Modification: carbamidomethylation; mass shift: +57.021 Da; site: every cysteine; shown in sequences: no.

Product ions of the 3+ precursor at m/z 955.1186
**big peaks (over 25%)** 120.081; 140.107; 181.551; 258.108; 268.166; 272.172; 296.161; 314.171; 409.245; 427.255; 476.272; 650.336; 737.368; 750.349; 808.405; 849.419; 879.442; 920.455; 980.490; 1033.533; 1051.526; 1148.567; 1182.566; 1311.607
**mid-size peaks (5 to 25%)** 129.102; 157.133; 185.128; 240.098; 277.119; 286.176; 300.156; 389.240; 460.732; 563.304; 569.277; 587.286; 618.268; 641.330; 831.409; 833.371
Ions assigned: 389.24 y3 | 476.27 y4 | 563.30 y5 | 650.34 y6 | 737.37 y7 | 808.41 y8 | 879.44 y9 | 980.49 y10 | 1051.53 y11 | 1182.57 y12 | 1311.61 y13 | 314.17 b2 | 427.26 b3 | 587.29 b4 | 750.35 b5 | 849.42 b6 | 920.46 b7 | 460.73 b7++ | 1033.53 b8 | 1148.57 b9 | 129.10 y1-H2O | 296.16 b2-H2O | 409.25 b3-H2O | 569.28 b4-H2O | 831.41 b6-H2O | 286.18 a2 | 157.13 internal AL-CO | 185.13 internal AL | 240.10 internal EQ-H2O | 258.11 internal EQ | 277.12 internal FE | 300.16 internal ALD | 120.08 immonium F
Potential peptides: {"EK(+56.03)LCYVALDFEQEMATAASSSSLEK": 0.90}
Precursor error: +1.3 ppm; Intensity explained: 81%; Backbone bonds with an ion: 19 of 24

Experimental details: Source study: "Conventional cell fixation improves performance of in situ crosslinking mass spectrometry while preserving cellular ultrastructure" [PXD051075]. The study's record names Escherichia coli and Homo sapiens. Conditions of this sample: strain: A549; material: cells; treatment: 4% formaldehyde fixation; dose: 1 mM labeling reagent; time: 30 min labeling; medium: Ham's F-12K with 10% FBS. For digestion, trypsin was used. Mass spectrometer: Orbitrap Eclipse. Fragmentation method: HCD.